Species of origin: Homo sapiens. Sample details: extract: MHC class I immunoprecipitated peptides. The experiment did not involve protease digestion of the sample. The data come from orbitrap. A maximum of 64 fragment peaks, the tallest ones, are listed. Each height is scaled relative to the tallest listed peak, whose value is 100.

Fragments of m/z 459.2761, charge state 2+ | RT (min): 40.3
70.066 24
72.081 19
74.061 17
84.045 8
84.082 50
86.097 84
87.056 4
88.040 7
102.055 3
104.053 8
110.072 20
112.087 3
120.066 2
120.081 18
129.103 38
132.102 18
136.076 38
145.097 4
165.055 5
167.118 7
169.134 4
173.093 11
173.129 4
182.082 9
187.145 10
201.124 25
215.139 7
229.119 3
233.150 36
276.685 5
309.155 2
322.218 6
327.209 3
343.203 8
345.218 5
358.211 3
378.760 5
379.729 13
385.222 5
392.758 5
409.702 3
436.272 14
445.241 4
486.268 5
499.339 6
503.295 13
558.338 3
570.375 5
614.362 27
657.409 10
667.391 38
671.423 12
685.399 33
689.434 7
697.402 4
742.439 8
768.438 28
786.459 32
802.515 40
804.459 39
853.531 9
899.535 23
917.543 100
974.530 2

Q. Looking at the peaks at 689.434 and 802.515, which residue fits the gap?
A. Subtraction gives 113.081, which matches the residue mass of leucine or isoleucine (L/I) (113.084).

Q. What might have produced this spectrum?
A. DLRTKATI
Posterior probability: 99%

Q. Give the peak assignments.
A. immonium T at 74.061, immonium K-NH3 at 84.082, immonium L/I at 86.097, a1 at 88.040, immonium R-NH3 at 112.087, y1 at 132.102, internal AT-CO at 145.097, internal AT at 173.093, a2 at 201.124, y2-H2O at 215.139, b2 at 229.119, y2 at 233.150, b6++ at 343.203, y6++ at 345.218, b3 at 385.222, y7-H2O++ at 392.758, b4 at 486.268, internal LRTK at 499.339, b5 at 614.362, a6 at 657.409, b6-H2O at 667.391, y6-H2O at 671.423, b6 at 685.399, y6 at 689.434, b7-H2O at 768.438, y7 at 802.515, p at 917.543

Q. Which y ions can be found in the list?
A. y1, y2, y6 and y7.

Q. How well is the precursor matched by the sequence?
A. Theoretical m/z 459.2744; mass error +3.8 ppm.